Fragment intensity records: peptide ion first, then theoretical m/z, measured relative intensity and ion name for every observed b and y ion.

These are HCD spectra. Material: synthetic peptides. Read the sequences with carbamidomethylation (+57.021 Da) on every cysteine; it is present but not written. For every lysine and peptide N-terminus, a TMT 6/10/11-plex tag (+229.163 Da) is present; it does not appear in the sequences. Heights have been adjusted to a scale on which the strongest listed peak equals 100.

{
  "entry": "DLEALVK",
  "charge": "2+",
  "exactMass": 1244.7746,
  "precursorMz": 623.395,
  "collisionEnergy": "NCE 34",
  "mzs": [345.197, 376.276, 458.281, 475.344, 587.324, 588.428, 658.361, 659.465, 771.445, 788.508, 870.513, 901.592],
  "intensities": [79, 100, 34, 42, 58, 30, 38, 43, 37, 19, 25, 17],
  "annotation": ["b1", "y1", "b2", "y2", "b3", "y3", "b4", "y4", "b5", "y5", "b6", "y6"]
}

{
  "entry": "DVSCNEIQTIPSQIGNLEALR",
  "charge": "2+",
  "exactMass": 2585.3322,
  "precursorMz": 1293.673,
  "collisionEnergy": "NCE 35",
  "mzs": [175.119, 288.203, 345.197, 359.240, 444.266, 488.283, 531.298, 601.367, 691.328, 715.410, 772.431, 805.371, 885.515, 934.414, 1013.574, 1047.498, 1100.606, 1175.556, 1197.659, 1276.604, 1310.743, 1389.688, 1411.790, 1539.849, 1652.933, 1781.976, 1896.019],
  "intensities": [20, 4, 46, 20, 26, 6, 17, 4, 10, 3, 16, 15, 8, 47, 3, 26, 5, 22, 100, 23, 11, 16, 13, 12, 7, 2, 2],
  "annotation": ["y1", "y2", "b1", "y3", "b2", "y4", "b3", "y5", "b4", "y6", "y7", "b5", "y8", "b6", "y9", "b7", "y10", "b8", "y11", "b9", "y12", "b10", "y13", "y14", "y15", "y16", "y17"]
}

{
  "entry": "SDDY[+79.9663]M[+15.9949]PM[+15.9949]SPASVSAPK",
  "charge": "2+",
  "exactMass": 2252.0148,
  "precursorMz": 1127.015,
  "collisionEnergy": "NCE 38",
  "mzs": [317.202, 376.276, 432.229, 473.328, 544.366, 547.256, 631.398, 730.466, 790.286, 817.498, 888.535, 937.321, 985.588, 1072.620, 1316.708],
  "intensities": [6, 10, 17, 100, 18, 35, 24, 7, 18, 7, 2, 9, 18, 6, 2],
  "annotation": ["b1", "y1", "b2", "y2", "y3", "b3", "y4", "y5", "b4", "y6", "y7", "b5", "y8", "y9", "y11"]
}

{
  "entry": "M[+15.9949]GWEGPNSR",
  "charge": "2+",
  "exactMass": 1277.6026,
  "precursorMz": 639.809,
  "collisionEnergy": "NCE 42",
  "mzs": [175.119, 262.151, 376.194, 377.206, 434.227, 473.247, 530.268, 620.306, 659.311, 749.349, 806.370, 845.390, 902.411, 903.423],
  "intensities": [49, 13, 2, 6, 3, 11, 100, 6, 13, 4, 6, 7, 38, 18],
  "annotation": ["y1", "y2", "y3", "b1", "b2", "y4", "y5", "b3", "y6", "b4", "b5", "y7", "y8", "b6"]
}

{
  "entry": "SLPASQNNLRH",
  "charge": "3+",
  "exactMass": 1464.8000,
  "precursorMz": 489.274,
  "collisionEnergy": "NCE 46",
  "mzs": [156.077, 312.178, 317.202, 425.262, 430.286, 527.339, 539.305, 598.376, 653.348, 685.408, 781.406, 868.438],
  "intensities": [26, 3, 58, 3, 100, 5, 3, 13, 5, 2, 2, 1],
  "annotation": ["y1", "y2", "b1", "y3", "b2", "b3", "y4", "b4", "y5", "b5", "y6", "y7"]
}